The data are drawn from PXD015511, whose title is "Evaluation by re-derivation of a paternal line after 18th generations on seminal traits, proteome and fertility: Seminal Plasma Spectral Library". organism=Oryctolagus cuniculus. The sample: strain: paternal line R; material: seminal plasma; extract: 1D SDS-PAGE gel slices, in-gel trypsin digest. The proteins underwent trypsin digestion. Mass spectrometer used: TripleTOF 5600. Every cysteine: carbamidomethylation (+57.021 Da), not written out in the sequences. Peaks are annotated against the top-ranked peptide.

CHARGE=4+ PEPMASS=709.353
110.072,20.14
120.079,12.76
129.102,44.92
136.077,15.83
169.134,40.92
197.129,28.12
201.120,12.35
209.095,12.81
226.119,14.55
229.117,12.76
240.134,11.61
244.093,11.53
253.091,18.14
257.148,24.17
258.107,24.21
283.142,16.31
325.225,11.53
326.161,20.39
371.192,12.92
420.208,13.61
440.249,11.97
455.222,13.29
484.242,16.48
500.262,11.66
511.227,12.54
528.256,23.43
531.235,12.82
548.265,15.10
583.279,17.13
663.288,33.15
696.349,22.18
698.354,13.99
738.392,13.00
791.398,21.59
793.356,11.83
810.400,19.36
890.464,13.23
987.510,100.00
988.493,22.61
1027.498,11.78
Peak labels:
y4 420.208
y5 548.265
y6 663.288
y7 791.398
y8 890.464
y9 987.510
b4 528.256
b6 696.349
b7 810.400
y1-H2O 129.102
y5-NH3 531.235
b2-H2O 226.119
b4-NH3 511.227
b7-NH3 793.356
a4 500.262
internal PV-CO 169.134
internal PV 197.129
internal VE 229.117
internal QD 244.093
internal DH 253.091
internal EQ 258.107
internal PAN 283.142
internal PVK 325.225
internal EQI 371.192
internal PVKD 440.249
imm. H 110.072
imm. F 120.079
Putative peptide: KDHFPANVQDPVEEQIPVKDQEGSK (prob. 90%)
Elemental formula: C123H192N34O43
Monoisotopic mass: 2833.3883 Da
Cleavages seen: 9 of 24
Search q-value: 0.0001
Protein match: Uncharacterized protein (U3KPB9)